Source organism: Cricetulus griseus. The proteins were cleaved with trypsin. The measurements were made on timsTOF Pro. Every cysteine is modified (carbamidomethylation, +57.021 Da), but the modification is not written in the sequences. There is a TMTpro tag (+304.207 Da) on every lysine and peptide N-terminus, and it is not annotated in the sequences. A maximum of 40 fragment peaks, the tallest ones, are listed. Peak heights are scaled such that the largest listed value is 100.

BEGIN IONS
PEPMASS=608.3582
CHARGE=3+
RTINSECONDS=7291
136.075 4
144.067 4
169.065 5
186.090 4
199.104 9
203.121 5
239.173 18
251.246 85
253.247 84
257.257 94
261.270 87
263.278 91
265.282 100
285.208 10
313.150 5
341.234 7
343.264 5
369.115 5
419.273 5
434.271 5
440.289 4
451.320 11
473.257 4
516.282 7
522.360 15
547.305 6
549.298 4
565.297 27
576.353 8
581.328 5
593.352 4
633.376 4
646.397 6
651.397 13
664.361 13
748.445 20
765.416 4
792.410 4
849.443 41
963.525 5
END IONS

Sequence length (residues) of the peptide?
11 residues.

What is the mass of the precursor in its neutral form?
Applying (m/z − 1.00728) × 3 yields 1822.053 Da.

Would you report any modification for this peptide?
No.

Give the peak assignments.
- 451.320: y1
- 522.360: y2
- 651.397: y3
- 748.445: y4
- 565.297: b2
- 664.361: b3
- 792.410: b4
- 849.443: b5

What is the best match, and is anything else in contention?
1. EMVQGLLPEAK, probability 0.99

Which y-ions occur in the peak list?
y1, y2, y3 and y4.

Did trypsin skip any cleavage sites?
No site was missed.

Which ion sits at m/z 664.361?
m/z 664.361 = b3; the first 3 residues (EMV), charge 1+.

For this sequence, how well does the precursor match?
Using the theoretical m/z of 608.3579, one obtains an error of +0.4 ppm.